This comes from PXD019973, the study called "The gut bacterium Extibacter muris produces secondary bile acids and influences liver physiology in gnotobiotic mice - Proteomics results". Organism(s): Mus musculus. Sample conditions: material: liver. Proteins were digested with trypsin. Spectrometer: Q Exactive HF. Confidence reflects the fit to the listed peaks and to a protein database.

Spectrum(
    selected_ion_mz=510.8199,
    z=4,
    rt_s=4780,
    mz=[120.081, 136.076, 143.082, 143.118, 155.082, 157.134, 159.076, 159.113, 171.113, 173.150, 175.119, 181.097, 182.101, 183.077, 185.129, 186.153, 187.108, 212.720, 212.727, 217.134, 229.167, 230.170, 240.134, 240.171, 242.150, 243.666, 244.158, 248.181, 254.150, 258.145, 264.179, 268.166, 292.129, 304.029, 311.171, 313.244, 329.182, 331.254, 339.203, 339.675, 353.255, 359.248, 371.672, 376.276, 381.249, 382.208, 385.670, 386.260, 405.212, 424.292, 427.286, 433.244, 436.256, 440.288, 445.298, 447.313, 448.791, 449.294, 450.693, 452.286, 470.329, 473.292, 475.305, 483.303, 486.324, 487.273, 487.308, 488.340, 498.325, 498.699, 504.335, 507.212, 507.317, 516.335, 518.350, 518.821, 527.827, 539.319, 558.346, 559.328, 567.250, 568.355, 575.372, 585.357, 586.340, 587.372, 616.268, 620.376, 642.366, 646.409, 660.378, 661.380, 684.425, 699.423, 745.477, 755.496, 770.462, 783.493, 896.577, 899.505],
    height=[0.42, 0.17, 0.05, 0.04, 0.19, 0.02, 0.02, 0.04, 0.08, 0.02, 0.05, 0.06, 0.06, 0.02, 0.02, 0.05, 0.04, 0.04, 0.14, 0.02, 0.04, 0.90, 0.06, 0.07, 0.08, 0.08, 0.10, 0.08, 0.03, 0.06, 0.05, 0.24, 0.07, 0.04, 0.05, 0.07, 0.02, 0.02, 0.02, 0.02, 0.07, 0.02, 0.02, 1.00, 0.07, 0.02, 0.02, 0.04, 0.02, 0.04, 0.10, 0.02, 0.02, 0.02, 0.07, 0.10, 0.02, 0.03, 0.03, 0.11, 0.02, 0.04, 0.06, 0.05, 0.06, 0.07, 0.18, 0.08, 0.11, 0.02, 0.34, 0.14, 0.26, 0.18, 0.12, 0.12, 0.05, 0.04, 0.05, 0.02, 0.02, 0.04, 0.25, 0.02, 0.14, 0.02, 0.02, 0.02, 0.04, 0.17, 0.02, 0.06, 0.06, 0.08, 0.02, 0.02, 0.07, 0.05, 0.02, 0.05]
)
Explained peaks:
  376.28 y1 +K[TMT6plex]
  504.34 y2 +Q
  575.37 y3 +A
  646.41 y4 +A
  745.48 y5 +V
  159.08 b2 +AS
  516.34 b3 +K[TMT6plex]
  783.49 b6 +PGL
  896.58 b7 +L
  448.79 b7(2+)
  527.83 b9(2+) +AS
  359.25 y1-17
  486.32 y2-18
  487.31 y2-17
  244.16 y2-17(2+)
  558.35 y3-17
  498.33 b3-18
  475.31 b8-18(2+)
  518.82 b9-18(2+)
  568.36 b10-18(2+)
  488.34 a3
  755.50 a6
  240.13 int ASV-18
  242.15 int VAA
  258.15 int ASV
  268.17 int PGL
  329.18 int ASVA
  381.25 int PGLL
  452.29 int PGLLA
  539.32 int PGLLAS
  230.17 cleaved tag
  449.29 b7(2+)+i
Call: ASK[TMT6plex]PGLLASVAAVAAQK[TMT6plex], 99%
Chemical formula: C86[13C]8H164N22[15N]2O25
Calculated monoisotopic mass: 2039.2509 Da
Precursor mass error: -0.2 ppm
Intensity explained: 52%
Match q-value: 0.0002
Organism: Mus musculus
Measured neutral mass: 2039.250 Da
Residues the ladder does not order: A1-S2, P4-L6, A8-S9, V10-A12